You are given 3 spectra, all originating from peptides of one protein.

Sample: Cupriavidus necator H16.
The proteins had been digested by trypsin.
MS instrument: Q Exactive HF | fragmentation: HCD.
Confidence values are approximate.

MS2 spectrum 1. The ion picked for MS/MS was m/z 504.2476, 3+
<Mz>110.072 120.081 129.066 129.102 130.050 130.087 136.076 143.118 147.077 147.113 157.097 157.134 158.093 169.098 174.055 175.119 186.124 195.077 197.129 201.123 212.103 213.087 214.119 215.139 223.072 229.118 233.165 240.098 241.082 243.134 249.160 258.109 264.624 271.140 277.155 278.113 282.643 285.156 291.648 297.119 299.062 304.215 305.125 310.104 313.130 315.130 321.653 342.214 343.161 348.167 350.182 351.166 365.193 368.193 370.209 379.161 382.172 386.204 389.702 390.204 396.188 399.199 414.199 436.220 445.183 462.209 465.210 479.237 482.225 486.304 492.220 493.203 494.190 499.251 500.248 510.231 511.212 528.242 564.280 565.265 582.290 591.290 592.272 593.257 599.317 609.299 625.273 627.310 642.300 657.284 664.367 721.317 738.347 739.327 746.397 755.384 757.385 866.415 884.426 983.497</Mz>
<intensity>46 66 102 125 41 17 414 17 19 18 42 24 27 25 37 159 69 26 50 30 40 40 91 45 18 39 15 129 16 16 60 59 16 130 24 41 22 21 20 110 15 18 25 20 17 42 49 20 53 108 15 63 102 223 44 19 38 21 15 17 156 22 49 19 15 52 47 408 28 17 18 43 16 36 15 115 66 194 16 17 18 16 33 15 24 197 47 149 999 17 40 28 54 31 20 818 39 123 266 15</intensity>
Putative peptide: EQGVNVEIYNW(kyn)R (90%)
Assigned peaks: GV-CO internal = 129.102, Imm-Y = 136.076, GV internal = 157.097, y1-NH3 = 158.093, y1 = 175.119, VN-CO internal = 186.124, VE-CO internal = 201.123, VN internal = 214.119, EI-CO internal = 215.139, VE internal = 229.118, b2-H2O = 240.098, b2-NH3 = 241.082, EI internal = 243.134, IY-CO internal = 249.160, b2 = 258.109, GVN internal = 271.140, IY internal = 277.155, YN internal = 278.113, QGV internal = 285.156, b3-H2O = 297.119, NW(kyn) internal = 305.125, b3 = 315.130, y4 2+ = 321.653, NVE internal = 343.161, y2-NH3 = 348.167, y2 = 365.193, GVNV internal = 370.209, a4 = 386.204, b4-H2O = 396.188, QGVN internal = 399.199, b4 = 414.199, y3-NH3 = 462.209, y3 = 479.237, a5 = 500.248, b5-H2O = 510.231, b5-NH3 = 511.212, b5 = 528.242, a6 = 599.317, b6-H2O = 609.299, y4-NH3 = 625.273, b6 = 627.310, y4 = 642.300, b7-H2O = 738.347, b7-NH3 = 739.327, y5 = 755.384, y6-H2O = 866.415, y6 = 884.426, y7 = 983.497

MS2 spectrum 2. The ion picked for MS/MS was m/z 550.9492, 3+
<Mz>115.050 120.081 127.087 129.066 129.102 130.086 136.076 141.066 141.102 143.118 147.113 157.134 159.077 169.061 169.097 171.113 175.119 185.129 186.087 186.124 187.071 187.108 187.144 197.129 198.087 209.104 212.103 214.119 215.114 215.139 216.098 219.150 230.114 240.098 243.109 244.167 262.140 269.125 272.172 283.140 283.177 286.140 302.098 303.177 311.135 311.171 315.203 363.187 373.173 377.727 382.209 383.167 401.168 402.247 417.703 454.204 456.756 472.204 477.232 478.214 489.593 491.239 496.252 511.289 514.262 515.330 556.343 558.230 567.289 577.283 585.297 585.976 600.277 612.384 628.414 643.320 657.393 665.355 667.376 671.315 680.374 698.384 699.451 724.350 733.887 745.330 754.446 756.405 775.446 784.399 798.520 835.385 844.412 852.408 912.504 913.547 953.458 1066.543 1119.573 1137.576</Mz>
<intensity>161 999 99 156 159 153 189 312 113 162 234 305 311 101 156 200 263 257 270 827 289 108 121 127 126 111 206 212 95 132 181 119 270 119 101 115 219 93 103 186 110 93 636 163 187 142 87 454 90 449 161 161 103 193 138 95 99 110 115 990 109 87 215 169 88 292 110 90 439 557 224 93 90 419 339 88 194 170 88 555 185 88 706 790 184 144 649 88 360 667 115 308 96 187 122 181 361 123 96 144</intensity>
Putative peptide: GGAGGTIALTQFVN(deam)TDK (99%)
Assigned peaks: b2 = 115.050, Imm-F = 120.081, y1-H2O = 129.102, y1-NH3 = 130.086, y1 = 147.113, b3 = 186.087, GGT-H2O internal = 198.087, a4 = 215.114, GGT internal = 216.098, b4 = 243.109, y2 = 262.140, y3 = 363.187, b6-H2O = 383.167, y7-H2O 2+ = 417.703, y8 2+ = 477.232, y4 = 478.214, b7-H2O = 496.252, b7 = 514.262, b8-H2O = 567.289, y5 = 577.283, b8 = 585.297, b9-H2O = 680.374, b9 = 698.384, y6 = 724.350, y7-NH3 = 835.385, y7 = 852.408, y8 = 953.458, y9 = 1066.543, y10-H2O = 1119.573, y10 = 1137.576

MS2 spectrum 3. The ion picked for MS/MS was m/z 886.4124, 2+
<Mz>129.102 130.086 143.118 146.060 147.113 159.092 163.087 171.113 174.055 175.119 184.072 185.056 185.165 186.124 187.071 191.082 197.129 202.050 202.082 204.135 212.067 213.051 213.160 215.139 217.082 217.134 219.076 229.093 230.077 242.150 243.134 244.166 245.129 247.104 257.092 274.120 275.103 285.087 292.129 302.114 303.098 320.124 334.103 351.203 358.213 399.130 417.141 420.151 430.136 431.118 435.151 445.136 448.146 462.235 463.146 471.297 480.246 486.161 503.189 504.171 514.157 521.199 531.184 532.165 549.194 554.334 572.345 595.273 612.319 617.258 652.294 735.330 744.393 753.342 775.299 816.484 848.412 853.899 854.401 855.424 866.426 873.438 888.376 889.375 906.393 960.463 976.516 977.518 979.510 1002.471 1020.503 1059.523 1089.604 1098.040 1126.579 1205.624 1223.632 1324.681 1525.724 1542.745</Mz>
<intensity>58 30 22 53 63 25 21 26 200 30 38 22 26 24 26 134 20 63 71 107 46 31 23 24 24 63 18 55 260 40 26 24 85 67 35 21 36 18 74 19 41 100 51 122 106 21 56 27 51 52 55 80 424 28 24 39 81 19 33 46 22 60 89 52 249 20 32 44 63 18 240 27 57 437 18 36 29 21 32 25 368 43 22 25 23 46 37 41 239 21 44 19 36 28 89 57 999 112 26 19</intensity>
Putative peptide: NDW(diox)TPFLLTGDEFGK (90%)
Assigned peaks: y1-H2O = 129.102, y1-NH3 = 130.086, y1 = 147.113, Imm-W = 159.092, y2-H2O = 186.124, LT-H2O internal = 197.129, a2 = 202.082, y2 = 204.135, b2-H2O = 212.067, b2-NH3 = 213.051, LT internal = 215.139, PF-CO internal = 217.134, b2 = 230.077, PF internal = 245.129, W(diox)T-CO internal = 292.129, W(diox)T-H2O internal = 302.114, W(diox)T internal = 320.124, DW(diox) internal = 334.103, y3 = 351.203, PFL internal = 358.213, DW(diox)T-H2O internal = 417.141, a3 = 420.151, b3-H2O = 430.136, b3-NH3 = 431.118, DW(diox)T internal = 435.151, b3 = 448.146, y4-H2O = 462.235, PFLL internal = 471.297, y4 = 480.246, a4 = 521.199, b4-H2O = 531.184, b4-NH3 = 532.165, b4 = 549.194, PFLLT internal = 572.345, y5 = 595.273, y11 2+ = 612.319, y6 = 652.294, y7-H2O = 735.330, y7 = 753.342, b6-H2O = 775.299, y8-H2O = 848.412, y8 = 866.426, b7-NH3 = 889.375, b7 = 906.393, y9 = 979.510, y10 = 1126.579, y11-H2O = 1205.624, y11 = 1223.632, y12 = 1324.681, y13-NH3 = 1525.724, y13 = 1542.745

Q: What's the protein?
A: Probable extra-cytoplasmic solute receptor,putative component of transport system, tripartite tricarboxylate transport (TTT) family (H16_A3718, Q0K5E7).

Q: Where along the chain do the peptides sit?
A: GGAGGTIALTQFVNTDK (71-87), EQGVNVEIYNWR (241-252), NDWTPFLLTGDEFGK (288-302).

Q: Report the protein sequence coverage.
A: The peptides cover 44 of the 322 residues, i.e. 14%.